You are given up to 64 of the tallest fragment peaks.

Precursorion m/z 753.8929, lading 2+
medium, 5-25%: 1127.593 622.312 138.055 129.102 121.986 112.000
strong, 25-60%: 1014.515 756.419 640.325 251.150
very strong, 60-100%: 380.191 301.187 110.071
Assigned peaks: y3 +PGK at 301.187, y7 at 756.419, y9 +EE at 1014.515, y10 +I at 1127.593, b3 +IEH at 380.191, b5 +IE at 622.312, y1-H2O at 129.102, internal-HI at 251.150, immonium H at 110.071
First choice: IEHIEEPKTEPGK (probable, 90%)
PTMs: none | Elemental formula: C66H107N17O23 | Theoretical neutral mass: 1505.7726 Da | Intensity explained: 79% | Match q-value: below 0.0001 | Taxon: Bacillus subtilis

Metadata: The sample originates from Bacillus subtilis subsp. subtilis str. 168. Sample details: strain: 168. The digest was prepared with trypsin. Instrument | Q Exactive.